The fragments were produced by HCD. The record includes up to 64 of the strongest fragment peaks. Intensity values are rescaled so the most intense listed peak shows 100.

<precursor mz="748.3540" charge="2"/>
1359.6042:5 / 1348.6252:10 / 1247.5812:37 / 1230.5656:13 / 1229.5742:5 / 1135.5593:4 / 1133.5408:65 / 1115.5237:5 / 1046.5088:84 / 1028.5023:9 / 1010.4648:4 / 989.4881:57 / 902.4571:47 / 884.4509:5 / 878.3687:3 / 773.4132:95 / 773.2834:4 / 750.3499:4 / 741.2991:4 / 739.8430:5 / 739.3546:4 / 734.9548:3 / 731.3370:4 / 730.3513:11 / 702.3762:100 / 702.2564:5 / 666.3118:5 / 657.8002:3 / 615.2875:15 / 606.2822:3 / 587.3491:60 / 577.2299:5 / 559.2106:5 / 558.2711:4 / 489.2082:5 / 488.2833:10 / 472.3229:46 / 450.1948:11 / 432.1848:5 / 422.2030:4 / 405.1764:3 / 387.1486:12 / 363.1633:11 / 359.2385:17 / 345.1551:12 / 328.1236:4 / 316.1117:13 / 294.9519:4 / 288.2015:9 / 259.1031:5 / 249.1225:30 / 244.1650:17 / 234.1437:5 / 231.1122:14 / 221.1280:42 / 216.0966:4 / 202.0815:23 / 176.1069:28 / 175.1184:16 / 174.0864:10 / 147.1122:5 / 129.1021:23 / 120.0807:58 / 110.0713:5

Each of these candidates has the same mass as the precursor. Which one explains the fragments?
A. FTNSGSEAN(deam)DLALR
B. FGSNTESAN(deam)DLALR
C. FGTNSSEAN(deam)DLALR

A. Number of matched b and y ions: 16 for A, 9 for B and 10 for C.

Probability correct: 0.99
Fragment assignments: 175.1184 y1; 288.2015 y2; 359.2385 y3; 472.3229 y4; 587.3491 y5; 702.3762 y6; 773.4132 y7; 902.4571 y8; 989.4881 y9; 1046.5088 y10; 1133.5408 y11; 1247.5812 y12; 1348.6252 y13; 249.1225 b2; 363.1633 b3; 450.1948 b4; 884.4509 y8-H2O; 1028.5023 y10-H2O; 1115.5237 y11-H2O; 558.2711 y11-H2O 2+; 1229.5742 y12-H2O; 1230.5656 y12-NH3; 615.2875 y12-H2O 2+; 666.3118 y13-NH3 2+; 231.1122 b2-H2O; 345.1551 b3-H2O; 432.1848 b4-H2O; 489.2082 b5-H2O; 221.1280 a2; 422.2030 a4; 739.3546 p-H2O 2+; 739.8430 p-NH3 2+; 174.0864 int. NS-CO; 202.0815 int. NS; 216.0966 int. TN; 259.1031 int. NSG; 316.1117 int. EAN(deam); 120.0807 imm. F